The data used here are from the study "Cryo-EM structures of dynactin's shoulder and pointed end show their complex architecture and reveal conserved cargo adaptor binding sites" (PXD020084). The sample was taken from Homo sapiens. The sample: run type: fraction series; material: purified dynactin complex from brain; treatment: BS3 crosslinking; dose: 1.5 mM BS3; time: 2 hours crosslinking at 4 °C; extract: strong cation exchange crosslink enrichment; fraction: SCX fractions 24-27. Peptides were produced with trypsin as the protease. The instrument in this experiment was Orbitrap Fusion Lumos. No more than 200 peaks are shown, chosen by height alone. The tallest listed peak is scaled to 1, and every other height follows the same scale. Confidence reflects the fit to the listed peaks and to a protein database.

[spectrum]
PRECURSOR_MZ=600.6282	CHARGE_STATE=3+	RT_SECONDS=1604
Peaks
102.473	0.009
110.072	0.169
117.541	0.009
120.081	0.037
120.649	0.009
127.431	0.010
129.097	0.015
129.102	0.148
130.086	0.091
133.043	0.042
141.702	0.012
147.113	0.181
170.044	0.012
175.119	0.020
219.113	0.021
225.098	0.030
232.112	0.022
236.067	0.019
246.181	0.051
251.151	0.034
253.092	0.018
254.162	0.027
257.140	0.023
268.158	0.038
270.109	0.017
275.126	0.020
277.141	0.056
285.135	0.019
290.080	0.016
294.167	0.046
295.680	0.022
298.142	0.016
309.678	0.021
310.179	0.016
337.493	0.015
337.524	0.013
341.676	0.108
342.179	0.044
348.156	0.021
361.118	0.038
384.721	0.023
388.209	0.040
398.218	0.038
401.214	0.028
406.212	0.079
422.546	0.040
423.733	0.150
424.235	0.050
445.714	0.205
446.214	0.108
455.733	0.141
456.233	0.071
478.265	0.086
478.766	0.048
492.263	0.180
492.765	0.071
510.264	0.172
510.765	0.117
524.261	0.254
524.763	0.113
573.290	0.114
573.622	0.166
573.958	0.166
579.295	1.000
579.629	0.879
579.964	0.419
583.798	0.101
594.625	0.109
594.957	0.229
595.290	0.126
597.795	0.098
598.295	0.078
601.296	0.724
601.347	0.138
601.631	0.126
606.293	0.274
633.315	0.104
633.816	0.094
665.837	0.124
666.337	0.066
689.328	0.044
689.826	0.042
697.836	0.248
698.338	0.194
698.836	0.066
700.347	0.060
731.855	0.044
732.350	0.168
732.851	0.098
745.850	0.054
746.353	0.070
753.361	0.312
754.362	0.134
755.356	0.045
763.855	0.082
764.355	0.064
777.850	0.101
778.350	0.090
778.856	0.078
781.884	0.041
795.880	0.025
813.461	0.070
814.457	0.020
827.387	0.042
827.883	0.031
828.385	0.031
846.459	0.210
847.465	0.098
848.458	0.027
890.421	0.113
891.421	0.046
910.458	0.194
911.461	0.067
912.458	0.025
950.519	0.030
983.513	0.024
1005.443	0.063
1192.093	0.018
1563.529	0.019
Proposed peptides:
  HRLQM[Oxidation]LDHFAEC[Carbamidomethyl]VK, probability 99%
Elemental formula: C77H122N24O22S2
Matched intensity: 66%
Cleavages seen: 11 of 13
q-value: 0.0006
Protein's organism: Homo sapiens
Explained peaks: H immonium = 110.072; F immonium = 120.081; y1-H2O = 129.102; y1-NH3 = 130.086; C(cam) immonium = 133.043; y1 = 147.113; internal FA = 219.113; internal DH-CO = 225.098; y2 = 246.181; internal DH = 253.092; internal HF-CO = 257.140; b4^2 = 268.158; b2-NH3 = 277.141; internal HF = 285.135; internal EC[Carbamidomethyl] = 290.080; b2 = 294.167; b5^2 = 341.676; b5^2 isotope = 342.179; internal FAE = 348.156; internal AEC[Carbamidomethyl] = 361.118; b6^2 = 398.218; y3 = 406.212; y7^2 = 445.714; y7^2 isotope = 446.214; b7^2 = 455.733; b7^2 isotope = 456.233; b8^2 = 524.261; b8^2 isotope = 524.763; prec-CH4SO^3 = 579.295; prec-CH4SO^3 isotope = 579.629; prec-CH4SO^3 2nd isotope = 579.964; prec-H2O^3 = 594.625; prec-NH3^3 = 594.957; prec-NH3^3 isotope = 595.290; b9^2 = 597.795; b9^2 isotope = 598.295; y5 = 606.293; b10^2 = 633.315; b10^2 isotope = 633.816; b11-NH3^2 = 689.328; b11-NH3^2 isotope = 689.826; b11^2 = 697.836; b11^2 isotope = 698.338; b11^2 2nd isotope = 698.836; y6 = 753.361; y6 isotope = 754.362; b12^2 = 777.850; b12^2 isotope = 778.350; b12^2 2nd isotope = 778.856; b13^2 = 827.387; b13^2 isotope = 827.883; b13^2 2nd isotope = 828.385; b7-CH4SO = 846.459; b7-CH4SO isotope = 847.465; y7 = 890.421; y7 isotope = 891.421; b7 = 910.458; b7 isotope = 911.461; b7 2nd isotope = 912.458; b8-CH4SO = 983.513; y8 = 1005.443